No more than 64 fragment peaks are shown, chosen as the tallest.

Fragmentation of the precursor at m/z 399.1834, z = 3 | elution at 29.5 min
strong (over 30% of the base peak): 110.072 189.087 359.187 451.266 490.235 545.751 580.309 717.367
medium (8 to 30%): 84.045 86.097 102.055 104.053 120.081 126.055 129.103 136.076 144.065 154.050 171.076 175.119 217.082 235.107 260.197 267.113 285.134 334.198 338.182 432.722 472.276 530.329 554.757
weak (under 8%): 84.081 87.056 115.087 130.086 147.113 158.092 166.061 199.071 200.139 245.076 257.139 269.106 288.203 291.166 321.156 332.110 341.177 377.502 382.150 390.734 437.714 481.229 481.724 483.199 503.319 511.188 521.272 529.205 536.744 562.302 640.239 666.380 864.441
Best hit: SEDFHEIYR - 0.99
Intensity explained: 70%
Cleavages seen: 8 of 8
Residues the ladder does not order: none
Identified fragments: 359.187 [y5++] | 189.087 [a2] | 580.309 [y4] | 110.072 [Imm-H] | 490.235 [y7++] | 451.266 [y3] | 545.751 [y8-H2O++] | 717.367 [y5] | 432.722 [y6++] | 175.119 [y1] | 217.082 [b2] | 338.182 [y2] | 120.081 [Imm-F] | 86.097 [Imm-L/I] | 102.055 [Imm-E] | 285.134 [internal FH] | 136.076 [Imm-Y] | 554.757 [y8++] | 84.045 [Imm-E-H2O] | 321.156 [y2-NH3] | 529.205 [internal EDFH] | 245.076 [internal ED] | 562.302 [y4-H2O] | 158.092 [y1-NH3] | 257.139 [internal FH-CO] | 199.071 [b2-H2O] | 481.229 [y7-H2O++] | 481.724 [y7-NH3++] | 332.110 [b3] | 864.441 [y6]

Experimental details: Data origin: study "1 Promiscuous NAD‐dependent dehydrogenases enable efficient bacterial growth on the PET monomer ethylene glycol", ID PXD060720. The material is from Paracoccus denitrificans SD1. Conditions of this sample: material: cells. Protease: trypsin. Fragmentation was carried out by HCD, with Orbitrap Exploris 480 as the instrument.